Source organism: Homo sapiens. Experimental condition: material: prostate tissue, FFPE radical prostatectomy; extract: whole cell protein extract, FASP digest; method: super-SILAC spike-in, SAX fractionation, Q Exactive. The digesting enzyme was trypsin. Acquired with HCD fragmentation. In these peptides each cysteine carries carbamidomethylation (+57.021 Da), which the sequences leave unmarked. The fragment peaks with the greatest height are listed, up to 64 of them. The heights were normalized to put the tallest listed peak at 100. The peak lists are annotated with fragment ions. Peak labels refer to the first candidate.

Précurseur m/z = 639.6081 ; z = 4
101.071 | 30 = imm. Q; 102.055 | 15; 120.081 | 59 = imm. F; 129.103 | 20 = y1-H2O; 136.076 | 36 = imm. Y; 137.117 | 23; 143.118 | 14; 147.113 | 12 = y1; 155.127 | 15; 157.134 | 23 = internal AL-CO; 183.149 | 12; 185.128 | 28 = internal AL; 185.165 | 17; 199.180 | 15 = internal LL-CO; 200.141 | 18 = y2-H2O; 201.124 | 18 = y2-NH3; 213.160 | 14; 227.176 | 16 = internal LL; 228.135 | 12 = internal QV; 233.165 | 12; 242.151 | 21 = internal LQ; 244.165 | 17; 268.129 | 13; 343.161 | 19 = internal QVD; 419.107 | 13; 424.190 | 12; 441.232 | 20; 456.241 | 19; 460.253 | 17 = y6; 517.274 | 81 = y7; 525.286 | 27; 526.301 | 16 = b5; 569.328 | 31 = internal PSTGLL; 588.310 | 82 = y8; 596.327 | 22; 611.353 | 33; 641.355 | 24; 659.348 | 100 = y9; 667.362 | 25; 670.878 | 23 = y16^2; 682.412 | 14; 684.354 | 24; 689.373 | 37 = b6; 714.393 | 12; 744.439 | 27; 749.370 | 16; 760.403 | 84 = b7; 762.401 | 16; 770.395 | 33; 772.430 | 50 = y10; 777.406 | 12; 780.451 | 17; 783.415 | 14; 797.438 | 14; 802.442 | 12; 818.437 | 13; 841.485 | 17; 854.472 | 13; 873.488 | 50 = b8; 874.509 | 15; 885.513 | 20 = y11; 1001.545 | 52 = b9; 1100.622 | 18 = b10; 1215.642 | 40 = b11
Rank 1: APFPLYALQVDPSTGLLIAAGGGGAAK
Assignment confidence: fairly confident
Molecular formula: C118H187N29O34
Share of listed intensity explained: 63%
Species: Homo sapiens
Precursor neutral mass: 2554.403 Da
Order not fixed by the main ion series: A1-L5, P12-L16, G22-A26